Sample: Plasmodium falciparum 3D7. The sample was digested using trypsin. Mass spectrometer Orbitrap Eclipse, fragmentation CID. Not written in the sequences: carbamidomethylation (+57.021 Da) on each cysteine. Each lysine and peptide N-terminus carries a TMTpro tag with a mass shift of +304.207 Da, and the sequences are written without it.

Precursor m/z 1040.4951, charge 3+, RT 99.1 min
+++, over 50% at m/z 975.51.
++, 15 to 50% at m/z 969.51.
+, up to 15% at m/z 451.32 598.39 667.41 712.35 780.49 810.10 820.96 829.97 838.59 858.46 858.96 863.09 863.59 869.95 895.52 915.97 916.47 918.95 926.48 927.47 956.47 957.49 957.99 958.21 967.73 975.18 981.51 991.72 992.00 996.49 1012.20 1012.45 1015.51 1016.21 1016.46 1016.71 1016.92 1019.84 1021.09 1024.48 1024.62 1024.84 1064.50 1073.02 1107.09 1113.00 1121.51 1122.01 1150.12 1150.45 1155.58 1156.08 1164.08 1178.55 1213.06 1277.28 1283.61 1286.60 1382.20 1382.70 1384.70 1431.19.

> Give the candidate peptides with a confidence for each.
- YEDTINQDKDT[Phospho]DDIS[Phospho]FK (prob. 99%)

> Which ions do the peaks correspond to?
451.32 y1, 598.39 y2, 918.95 y9++, 712.35 b3, 926.48 b5, 1283.61 b8, 858.46 b9++, 915.97 b10++, 1121.51 b13++, 667.41 y3-H3PO4, 780.49 y4-H3PO4, 895.52 y5-H3PO4, 869.95 y9-H3PO4++, 927.47 y10-H3PO4++, 1155.58 y14-H3PO4++, 957.49 b11-H3PO4++, 1113.00 b13-NH3++, 858.96 b9++ 13C, 916.47 b10++ 13C